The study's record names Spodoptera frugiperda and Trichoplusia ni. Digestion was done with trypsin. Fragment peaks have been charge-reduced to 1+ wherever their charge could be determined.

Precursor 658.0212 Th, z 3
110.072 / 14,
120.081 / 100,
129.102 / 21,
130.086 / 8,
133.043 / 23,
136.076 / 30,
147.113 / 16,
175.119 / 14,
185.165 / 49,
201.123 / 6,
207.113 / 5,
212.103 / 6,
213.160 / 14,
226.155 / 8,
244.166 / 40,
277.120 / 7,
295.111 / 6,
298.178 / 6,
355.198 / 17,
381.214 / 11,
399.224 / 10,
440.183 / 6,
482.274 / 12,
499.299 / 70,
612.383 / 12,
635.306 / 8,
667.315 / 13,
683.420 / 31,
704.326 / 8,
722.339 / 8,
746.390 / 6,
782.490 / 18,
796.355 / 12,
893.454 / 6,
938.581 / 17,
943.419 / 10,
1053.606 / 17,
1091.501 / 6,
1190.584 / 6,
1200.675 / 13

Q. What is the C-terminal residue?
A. Arginine, symbol R.

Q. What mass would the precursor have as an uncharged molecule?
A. Evaluating 3 × (m/z − 1.00728) gives 1971.042 Da.

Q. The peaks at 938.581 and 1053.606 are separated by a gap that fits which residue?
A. Delta = 115.025; match: asparagine (N) with deamidation (residue mass 115.027).

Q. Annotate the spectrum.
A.
H immonium 110.072
F immonium 120.081
y1+ 175.119
a2+ 185.165
internal PN 212.103
b2+ 213.160
internal FM[+15.9949] 295.111
y4-NH3+ 482.274
y4+ 499.299
y5+ 612.383
y6+ 683.420
y7+ 782.490
y9+ 938.581
y10+ 1053.606
b9+ 1091.501
y11+ 1200.675

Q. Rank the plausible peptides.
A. LVFM[+15.9949]QHFN[+0.9840]GVVAIPNIR, fairly high, 95%

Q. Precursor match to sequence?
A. The m/z should be 658.0206 in theory, so the error is +0.9 ppm.

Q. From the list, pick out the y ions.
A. y1, y4, y5, y6, y7, y9, y10 and y11.